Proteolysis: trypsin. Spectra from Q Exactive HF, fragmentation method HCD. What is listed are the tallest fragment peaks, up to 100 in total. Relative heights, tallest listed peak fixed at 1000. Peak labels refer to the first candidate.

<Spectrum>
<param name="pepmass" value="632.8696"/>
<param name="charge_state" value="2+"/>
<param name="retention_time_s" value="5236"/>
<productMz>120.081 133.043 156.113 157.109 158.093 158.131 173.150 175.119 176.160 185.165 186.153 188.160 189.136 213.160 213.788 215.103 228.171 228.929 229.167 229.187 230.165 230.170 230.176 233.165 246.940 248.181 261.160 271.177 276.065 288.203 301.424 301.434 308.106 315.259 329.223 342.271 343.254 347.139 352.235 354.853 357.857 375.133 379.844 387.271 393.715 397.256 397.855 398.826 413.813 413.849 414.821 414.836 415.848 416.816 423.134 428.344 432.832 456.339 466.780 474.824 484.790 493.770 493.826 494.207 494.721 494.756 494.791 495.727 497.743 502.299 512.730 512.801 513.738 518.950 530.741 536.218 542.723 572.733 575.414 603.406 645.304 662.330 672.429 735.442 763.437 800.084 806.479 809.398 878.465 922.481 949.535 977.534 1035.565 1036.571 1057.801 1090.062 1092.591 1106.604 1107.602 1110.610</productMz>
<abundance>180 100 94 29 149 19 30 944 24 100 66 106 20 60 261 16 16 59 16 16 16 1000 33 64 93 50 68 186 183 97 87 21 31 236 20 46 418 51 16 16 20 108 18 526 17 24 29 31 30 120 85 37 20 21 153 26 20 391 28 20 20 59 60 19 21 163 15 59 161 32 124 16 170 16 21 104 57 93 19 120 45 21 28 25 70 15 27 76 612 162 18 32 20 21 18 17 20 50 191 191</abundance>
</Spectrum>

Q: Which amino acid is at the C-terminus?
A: Arginine, symbol R.

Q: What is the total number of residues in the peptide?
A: Length: 8 residues.

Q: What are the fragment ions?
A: 230.17 (whole tag), 175.12 (y1+), 878.47 (b5+), 387.27 (y3+), 343.25 (b1+), 456.34 (b2+), 315.26 (a1+), 271.18 (y2-NH3+), 276.07 (internal C[Carbamidomethyl]D), 120.08 (imm(F)), 922.48 (y7+), 423.13 (internal FC[Carbamidomethyl]D), 158.09 (y1-NH3+), 603.41 (b3+), 375.13 (internal C[Carbamidomethyl]DV), 536.22 (internal LFC[Carbamidomethyl]D), 133.04 (imm(C(cam))), 185.17 (internal VL-CO), 288.20 (y2+), 809.40 (y6+), 763.44 (b4+), 261.16 (internal LF), 233.17 (internal LF-CO), 213.16 (internal VL), 645.30 (y5-NH3+), 977.53 (b6+), 502.30 (y4+), 308.11 (internal FC[Carbamidomethyl]), 157.11 (y1-H2O+), 428.34 (a2+), 735.44 (a4+), 662.33 (y5+), 575.41 (a3+), 949.54 (a6+), 215.10 (internal DV)

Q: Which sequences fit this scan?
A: [TMT6plex]-ILFC[Carbamidomethyl]DVLR - 0.99

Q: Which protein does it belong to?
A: 1-phosphatidylinositol 4,5-bisphosphate phosphodiesterase delta-1 (Plcd1, Q8R3B1), residues 364 to 371.

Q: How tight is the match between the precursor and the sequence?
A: With a calculated m/z of 632.8679, the error comes to +2.7 ppm.